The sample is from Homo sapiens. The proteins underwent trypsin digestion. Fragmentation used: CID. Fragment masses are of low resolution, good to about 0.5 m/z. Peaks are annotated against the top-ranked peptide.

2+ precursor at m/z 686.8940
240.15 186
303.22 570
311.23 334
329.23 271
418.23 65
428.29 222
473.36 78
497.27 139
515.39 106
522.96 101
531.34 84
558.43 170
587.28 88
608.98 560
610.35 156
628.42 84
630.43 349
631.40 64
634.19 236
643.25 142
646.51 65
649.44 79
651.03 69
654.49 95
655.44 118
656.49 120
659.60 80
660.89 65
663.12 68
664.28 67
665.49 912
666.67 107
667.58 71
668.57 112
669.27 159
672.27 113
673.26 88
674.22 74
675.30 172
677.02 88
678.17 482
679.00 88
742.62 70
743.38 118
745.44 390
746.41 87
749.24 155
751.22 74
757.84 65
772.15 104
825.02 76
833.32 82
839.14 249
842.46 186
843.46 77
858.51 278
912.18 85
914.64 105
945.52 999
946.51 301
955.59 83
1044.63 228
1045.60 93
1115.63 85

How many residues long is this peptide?
12 amino acid residues.

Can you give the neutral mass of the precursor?
The value is 1371.773 Da, the product of (m/z − 1.00728) and 2.

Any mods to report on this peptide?
Yes. Modification(s): carbamylation on the N-terminus.

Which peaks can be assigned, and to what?
m/z 303.22: y(2)
m/z 418.23: y(3)
m/z 531.34: y(4)
m/z 630.43: y(5)
m/z 745.44: y(6)
m/z 858.51: y(7)
m/z 945.52: y(8)
m/z 473.36: y(8)^2
m/z 1044.63: y(9)
m/z 522.96: y(9)^2
m/z 1115.63: y(10)
m/z 558.43: y(10)^2
m/z 608.98: y(11)^2
m/z 329.23: b(3)
m/z 428.29: b(4)
m/z 515.39: b(5)
m/z 628.42: b(6)
m/z 743.38: b(7)
m/z 842.46: b(8)
m/z 955.59: b(9)
m/z 240.15: b(2)-H2O
m/z 311.23: b(3)-H2O
m/z 497.27: b(5)-H2O
m/z 610.35: b(6)-H2O
m/z 678.17: p-H2O^2
m/z 631.40: y(5)+i
m/z 746.41: y(6)+i
m/z 843.46: b(8)+i
m/z 946.51: y(8)+i
m/z 1045.60: y(9)+i

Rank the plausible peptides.
- [Carbamyl]-ITAVSLDVLDKR (0.85)
- another sequence or form (0.15)

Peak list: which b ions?
b3, b4, b5, b6, b7, b8 and b9.